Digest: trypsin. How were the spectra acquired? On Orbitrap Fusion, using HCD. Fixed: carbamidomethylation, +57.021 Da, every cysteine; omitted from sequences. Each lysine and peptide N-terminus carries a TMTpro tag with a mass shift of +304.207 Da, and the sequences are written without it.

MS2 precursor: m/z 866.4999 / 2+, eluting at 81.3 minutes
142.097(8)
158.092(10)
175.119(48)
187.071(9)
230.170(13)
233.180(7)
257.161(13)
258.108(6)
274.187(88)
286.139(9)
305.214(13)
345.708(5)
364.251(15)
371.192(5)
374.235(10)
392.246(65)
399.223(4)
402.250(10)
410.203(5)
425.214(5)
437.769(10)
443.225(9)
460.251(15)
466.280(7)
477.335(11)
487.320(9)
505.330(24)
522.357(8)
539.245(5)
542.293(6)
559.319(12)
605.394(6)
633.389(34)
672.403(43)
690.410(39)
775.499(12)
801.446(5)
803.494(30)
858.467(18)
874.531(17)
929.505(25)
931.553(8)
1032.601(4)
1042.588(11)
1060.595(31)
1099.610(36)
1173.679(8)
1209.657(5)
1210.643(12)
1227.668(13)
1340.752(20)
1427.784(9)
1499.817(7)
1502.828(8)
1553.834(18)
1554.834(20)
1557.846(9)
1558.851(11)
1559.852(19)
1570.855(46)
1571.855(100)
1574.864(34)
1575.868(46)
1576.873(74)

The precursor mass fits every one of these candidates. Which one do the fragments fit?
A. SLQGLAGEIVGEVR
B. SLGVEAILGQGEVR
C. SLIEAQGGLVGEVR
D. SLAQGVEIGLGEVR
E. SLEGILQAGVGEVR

Select A (SLQGLAGEIVGEVR). Matched b and y ion counts: 21 for A, 7 for B, 11 for C, 7 for D and 9 for E.

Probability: 99%
Fragment matches: 274.187: y2, 392.246: b1, 175.119: y1, 672.403: y6, 690.410: b4, 1099.610: y11, 633.389: b3, 1060.595: b8, 803.494: b5, 929.505: y9, 505.330: b2, 1340.752: y13, 858.467: y8, 874.531: b6, 364.251: a1, 460.251: y4, 1227.668: y12, 257.161: y2-NH3, 305.214: whole tag, 559.319: y5, 1210.643: y12-NH3, 775.499: a5, 477.335: a2, 1042.588: y10, 158.092: y1-NH3, 187.071: int GE, 443.225: y4-NH3, 487.320: b2-H2O, 286.139: int VGE, 931.553: b7, 1173.679: b9, 258.108: int AGE, 605.394: a3, 542.293: y5-NH3, 371.192: int LAGE, 801.446: y7, 1209.657: y12-H2O, 1032.601: a8, 399.223: int GEIV